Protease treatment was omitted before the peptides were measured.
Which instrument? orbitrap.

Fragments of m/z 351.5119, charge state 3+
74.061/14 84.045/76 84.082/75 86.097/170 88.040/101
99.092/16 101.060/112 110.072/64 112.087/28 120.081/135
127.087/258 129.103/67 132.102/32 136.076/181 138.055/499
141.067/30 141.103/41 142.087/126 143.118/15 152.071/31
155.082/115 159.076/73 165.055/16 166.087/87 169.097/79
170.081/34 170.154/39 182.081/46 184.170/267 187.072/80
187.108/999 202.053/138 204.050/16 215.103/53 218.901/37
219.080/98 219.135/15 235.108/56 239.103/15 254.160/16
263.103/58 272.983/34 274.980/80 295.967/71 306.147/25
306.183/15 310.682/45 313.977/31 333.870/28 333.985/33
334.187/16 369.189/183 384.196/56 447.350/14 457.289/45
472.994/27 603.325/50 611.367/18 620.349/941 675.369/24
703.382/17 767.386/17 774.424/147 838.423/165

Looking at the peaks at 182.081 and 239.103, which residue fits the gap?
The residue matching the gap of 57.022 is glycine (G), residue mass 57.021.

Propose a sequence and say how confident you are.
- DVAM(ox)PRKGY, 99%

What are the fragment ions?
imm K-NH3 84.082
a1 88.040
imm R-NH3 112.087
imm Y 136.076
y1 182.081
a2 187.108
b2 215.103
int(AM(ox)) 219.080
y2 239.103
int(PR) 254.160
y5++ 310.682
y6++ 384.196
y5-NH3 603.325
y5 620.349
y6 767.386
y7-CH4SO 774.424
y7 838.423

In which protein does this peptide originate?
Pyridoxal phosphate phosphatase PHOSPHO2 (PHOSPHO2, Q8TCD6), residues 194 to 202.

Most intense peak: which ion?
m/z: 187.108 | Ion: a2 | Description: the first 2 residues (DV), charge 1+, minus CO

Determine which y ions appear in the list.
y1, y2, y5, y6 and y7.

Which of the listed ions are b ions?
b2.